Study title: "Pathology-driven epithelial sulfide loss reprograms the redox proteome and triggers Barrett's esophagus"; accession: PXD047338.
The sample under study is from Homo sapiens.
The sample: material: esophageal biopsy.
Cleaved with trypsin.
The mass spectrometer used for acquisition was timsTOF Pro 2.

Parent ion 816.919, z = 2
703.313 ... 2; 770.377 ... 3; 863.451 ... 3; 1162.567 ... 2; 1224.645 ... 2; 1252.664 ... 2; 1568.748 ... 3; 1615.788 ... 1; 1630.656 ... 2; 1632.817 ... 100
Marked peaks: 863.451 y8, 1162.567 y11 +PSD, 770.377 b7
Candidate: SQVRPSDGPSQIAYK (60%)
Measured neutral mass: 1631.823 Da